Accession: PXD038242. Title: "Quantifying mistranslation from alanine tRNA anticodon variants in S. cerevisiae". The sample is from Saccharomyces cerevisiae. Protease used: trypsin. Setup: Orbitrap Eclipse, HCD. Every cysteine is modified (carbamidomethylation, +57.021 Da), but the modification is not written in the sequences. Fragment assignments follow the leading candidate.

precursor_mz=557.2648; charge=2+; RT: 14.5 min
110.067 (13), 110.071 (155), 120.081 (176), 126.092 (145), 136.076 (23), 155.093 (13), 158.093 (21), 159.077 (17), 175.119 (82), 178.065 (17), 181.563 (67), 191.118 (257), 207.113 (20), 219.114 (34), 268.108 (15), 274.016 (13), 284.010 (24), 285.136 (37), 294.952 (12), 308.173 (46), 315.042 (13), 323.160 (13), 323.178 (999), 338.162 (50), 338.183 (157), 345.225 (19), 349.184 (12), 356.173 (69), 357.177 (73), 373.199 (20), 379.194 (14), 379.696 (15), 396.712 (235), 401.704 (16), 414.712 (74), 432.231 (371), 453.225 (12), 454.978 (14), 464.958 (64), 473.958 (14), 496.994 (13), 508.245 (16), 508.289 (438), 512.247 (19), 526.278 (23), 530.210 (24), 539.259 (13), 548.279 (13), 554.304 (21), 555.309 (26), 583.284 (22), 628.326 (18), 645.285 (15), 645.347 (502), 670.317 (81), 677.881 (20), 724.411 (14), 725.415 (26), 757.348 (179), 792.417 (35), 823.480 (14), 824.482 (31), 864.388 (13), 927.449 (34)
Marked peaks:
175.119  y1
349.184  y3
512.247  y4
583.284  y5
670.317  y6
757.348  y7
927.449  y8
357.177  b3
158.093  y1-NH3
159.077  a2
126.092  K(ac)-NH3 immonium
136.076  Y immonium
Interpretation: DAK[Acetyl]SSAYSSR (90%)
PTMs: acetylation on K3
Monoisotopic mass: 1112.5098 Da
Mass error: +4.7 ppm